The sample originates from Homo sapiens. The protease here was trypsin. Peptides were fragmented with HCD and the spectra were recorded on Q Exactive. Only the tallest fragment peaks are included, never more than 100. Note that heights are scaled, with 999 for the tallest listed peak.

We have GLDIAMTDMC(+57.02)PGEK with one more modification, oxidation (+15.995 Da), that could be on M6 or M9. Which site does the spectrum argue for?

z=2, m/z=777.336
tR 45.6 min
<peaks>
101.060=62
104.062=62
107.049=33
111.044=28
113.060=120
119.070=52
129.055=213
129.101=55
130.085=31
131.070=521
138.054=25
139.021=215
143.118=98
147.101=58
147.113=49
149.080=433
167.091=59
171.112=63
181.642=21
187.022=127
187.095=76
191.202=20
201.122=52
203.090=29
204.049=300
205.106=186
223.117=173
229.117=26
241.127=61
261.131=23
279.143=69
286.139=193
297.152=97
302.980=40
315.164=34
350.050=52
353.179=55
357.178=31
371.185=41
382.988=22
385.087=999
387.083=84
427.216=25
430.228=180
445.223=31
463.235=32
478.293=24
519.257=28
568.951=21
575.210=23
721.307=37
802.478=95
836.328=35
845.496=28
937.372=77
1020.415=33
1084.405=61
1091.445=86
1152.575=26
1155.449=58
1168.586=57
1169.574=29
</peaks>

The location is M6: GLDIAM(+15.99)TDMC(+57.02)PGEK. ion(s): y6 at 721.307, y7 at 836.328 and y8 at 937.372 | fits: M6 | does not fit: M9.

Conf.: 99%
Peak annotations: y1-H2O at 129.101; y1-NH3 at 130.085; a2 at 143.118; y1 at 147.113; b2 at 171.112; b3 at 286.139; y3-H2O at 315.164; y4 at 430.228; y6 at 721.307; y7 at 836.328; y8 at 937.372; y9-CH4SO at 1020.415; y9 at 1084.405; y10-CH4SO at 1091.445; y10 at 1155.449